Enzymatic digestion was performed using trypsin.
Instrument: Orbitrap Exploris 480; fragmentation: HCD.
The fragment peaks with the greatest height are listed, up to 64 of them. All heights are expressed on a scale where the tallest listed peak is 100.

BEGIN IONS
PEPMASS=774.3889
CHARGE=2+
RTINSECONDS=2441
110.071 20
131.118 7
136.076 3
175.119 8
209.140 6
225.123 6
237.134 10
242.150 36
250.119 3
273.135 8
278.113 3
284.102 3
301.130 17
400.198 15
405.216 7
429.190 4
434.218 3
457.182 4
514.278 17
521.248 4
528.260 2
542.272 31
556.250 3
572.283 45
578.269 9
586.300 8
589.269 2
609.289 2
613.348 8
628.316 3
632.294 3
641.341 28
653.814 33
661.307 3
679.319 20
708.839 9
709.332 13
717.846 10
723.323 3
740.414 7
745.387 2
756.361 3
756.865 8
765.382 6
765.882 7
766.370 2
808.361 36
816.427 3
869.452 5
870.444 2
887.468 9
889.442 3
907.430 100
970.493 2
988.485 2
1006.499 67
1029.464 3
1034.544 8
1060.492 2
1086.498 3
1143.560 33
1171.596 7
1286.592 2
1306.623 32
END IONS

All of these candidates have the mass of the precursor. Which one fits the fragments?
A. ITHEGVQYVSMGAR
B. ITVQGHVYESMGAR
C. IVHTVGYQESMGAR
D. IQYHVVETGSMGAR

Result: D, IQYHVVETGSMGAR. Matched b and y ions stand at 5 for A, 4 for B, 4 for C and 20 for D.

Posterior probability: 99%
Fragment assignments: {"immonium H": 110.07, "immonium Y": 136.08, "y1": 175.12, "HV-28 internal": 209.14, "b2-17": 225.12, "HV internal": 237.13, "b2": 242.15, "YH-28 internal": 273.14, "YH internal": 301.13, "YHV internal": 400.20, "b3": 405.22, "QYH internal": 429.19, "y4": 434.22, "a4": 514.28, "y5": 521.25, "QYHV internal": 528.26, "b4": 542.27, "y11^2": 572.28, "y6": 578.27, "a5": 613.35, "b5": 641.34, "y12^2": 653.81, "y7-18": 661.31, "y7": 679.32, "y13-18^2": 708.84, "y13-17^2": 709.33, "y13^2": 717.85, "b6": 740.41, "p-18^2": 765.38, "p-18^2+i": 765.88, "y8": 808.36, "b7": 869.45, "y9": 907.43, "b8": 970.49, "y10-18": 988.49, "y10": 1006.50, "y11": 1143.56, "y12": 1306.62}